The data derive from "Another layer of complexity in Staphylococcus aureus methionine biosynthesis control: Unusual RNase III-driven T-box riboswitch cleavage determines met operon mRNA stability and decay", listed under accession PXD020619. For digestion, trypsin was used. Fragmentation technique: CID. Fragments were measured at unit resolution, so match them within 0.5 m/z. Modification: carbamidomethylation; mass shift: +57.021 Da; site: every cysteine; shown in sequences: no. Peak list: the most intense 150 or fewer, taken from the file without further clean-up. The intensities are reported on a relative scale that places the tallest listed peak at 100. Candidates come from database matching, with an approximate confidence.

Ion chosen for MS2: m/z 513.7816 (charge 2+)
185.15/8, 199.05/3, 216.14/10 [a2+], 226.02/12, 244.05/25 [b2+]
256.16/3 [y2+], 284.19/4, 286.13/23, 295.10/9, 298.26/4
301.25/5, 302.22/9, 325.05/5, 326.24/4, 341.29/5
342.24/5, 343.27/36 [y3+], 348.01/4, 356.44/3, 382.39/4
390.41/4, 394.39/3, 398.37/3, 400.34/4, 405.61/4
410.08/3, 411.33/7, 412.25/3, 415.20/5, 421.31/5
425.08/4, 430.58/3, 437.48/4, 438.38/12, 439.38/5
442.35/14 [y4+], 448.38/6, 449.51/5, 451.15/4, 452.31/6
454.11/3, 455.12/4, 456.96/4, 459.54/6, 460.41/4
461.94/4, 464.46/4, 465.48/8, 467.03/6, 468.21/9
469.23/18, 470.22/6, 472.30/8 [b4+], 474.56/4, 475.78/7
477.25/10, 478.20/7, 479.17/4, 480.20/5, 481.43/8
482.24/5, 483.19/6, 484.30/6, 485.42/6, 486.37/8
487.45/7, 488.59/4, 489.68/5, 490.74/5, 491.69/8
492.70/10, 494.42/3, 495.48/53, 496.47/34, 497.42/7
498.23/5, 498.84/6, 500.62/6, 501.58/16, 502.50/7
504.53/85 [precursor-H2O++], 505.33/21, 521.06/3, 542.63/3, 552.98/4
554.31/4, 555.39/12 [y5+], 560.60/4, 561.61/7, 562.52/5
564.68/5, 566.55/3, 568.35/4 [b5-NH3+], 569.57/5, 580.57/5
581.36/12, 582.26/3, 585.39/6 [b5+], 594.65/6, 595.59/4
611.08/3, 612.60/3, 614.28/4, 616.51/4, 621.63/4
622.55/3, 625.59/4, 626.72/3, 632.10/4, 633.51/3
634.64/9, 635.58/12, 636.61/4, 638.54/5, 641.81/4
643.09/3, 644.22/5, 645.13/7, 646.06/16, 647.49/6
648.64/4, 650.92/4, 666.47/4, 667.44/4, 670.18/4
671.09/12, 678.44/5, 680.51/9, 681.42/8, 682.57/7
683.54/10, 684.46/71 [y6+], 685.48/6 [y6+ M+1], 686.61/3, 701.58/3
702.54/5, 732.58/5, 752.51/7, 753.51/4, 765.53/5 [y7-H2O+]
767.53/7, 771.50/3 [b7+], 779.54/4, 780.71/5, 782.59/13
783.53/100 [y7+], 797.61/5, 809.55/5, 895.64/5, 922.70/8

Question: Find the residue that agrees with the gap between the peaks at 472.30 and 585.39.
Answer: The observed gap, 113.09, agrees with the residue mass of leucine or isoleucine (L/I), 113.08.

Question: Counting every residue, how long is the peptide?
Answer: Residue count: 9.

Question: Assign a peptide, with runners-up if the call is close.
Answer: NEVEIVSTK(+8.01)
Probability: 99%

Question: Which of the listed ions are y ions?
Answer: y2, y3, y4, y5, y6 and y7.

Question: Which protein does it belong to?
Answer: Carbamoyl phosphate synthase small chain (carA, P63729), residues 154 to 162.

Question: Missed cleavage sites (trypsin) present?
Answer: The peptide contains none.

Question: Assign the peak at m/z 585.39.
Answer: m/z 585.39 is identified as b5+, representing the first 5 residues (NEVEI), charge 1+.